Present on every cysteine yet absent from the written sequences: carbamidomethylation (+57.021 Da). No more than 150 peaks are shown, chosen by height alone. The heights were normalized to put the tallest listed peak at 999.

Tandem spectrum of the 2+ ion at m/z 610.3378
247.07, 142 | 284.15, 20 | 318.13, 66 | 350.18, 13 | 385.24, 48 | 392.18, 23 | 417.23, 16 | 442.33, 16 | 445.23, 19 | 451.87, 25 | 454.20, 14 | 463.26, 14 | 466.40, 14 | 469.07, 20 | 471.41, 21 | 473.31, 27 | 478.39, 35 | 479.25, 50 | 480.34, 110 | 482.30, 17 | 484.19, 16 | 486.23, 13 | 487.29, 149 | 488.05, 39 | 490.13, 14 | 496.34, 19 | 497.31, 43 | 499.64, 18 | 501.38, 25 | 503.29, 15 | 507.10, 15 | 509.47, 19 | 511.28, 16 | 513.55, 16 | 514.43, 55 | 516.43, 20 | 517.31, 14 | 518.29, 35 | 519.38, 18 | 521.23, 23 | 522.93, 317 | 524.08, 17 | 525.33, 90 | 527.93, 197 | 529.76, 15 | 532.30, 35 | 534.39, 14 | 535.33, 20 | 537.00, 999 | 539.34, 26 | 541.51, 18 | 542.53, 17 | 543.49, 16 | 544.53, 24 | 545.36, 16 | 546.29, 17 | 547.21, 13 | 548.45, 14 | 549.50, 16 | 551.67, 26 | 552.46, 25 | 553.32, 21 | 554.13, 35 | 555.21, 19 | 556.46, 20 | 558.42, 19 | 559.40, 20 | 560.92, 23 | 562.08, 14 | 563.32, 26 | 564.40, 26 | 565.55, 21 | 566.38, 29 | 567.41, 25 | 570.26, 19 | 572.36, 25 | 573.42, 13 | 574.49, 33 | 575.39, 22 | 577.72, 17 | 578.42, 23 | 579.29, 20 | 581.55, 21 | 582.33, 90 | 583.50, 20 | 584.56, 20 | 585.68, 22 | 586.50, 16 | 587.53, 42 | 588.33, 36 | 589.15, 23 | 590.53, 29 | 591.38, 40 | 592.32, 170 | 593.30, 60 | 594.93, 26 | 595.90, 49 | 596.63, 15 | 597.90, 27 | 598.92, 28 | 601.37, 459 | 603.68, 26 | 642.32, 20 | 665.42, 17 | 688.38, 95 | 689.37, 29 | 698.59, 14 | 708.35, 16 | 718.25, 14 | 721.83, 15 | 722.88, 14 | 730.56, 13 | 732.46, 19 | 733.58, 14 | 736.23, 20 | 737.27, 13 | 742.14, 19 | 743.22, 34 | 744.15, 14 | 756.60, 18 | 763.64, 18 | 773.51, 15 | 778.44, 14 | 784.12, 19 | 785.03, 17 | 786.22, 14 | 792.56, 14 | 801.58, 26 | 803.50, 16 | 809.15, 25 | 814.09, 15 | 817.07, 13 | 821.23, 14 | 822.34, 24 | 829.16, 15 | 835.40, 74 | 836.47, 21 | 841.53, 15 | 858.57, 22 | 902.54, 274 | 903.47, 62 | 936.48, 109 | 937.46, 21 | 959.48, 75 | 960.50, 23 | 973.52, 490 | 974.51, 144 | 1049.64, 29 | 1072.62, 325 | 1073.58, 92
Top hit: GLLTFRDVAVE
Posterior probability: 99%
Other contenders: none in contention
Theoretical neutral mass: 1218.6608 Da | Precursor error: +0.2 ppm | Matched intensity: 53% | Bonds covered: 6 of 10 | Observed mass: 1218.661 Da | Cleavage: one end was not made by the enzyme
Assigned peaks:
b10^2: 537.00
b9: 973.52
prec-H2O^2: 601.37
b10: 1072.62
b8: 902.54
b10-H2O^2: 527.93
b9^2: 487.29
b9 iso1: 974.51
y2: 247.07
y8: 936.48
y6 or b6: 688.38
b10 iso1: 1073.58
y9^2: 525.33
y7: 835.40
y3: 318.13
b8 iso1: 903.47
b4: 385.24
y7 iso1: 836.47
y8 iso1: 937.46
b3: 284.15

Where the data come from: Sample conditions: run type: standard; material: synthetic tryptic peptide pool. Note that the data were acquired on Orbitrap Fusion ETD with CID fragmentation. Fragments were measured at unit resolution, so match them within 0.5 m/z. These are synthetic peptides, not a digest.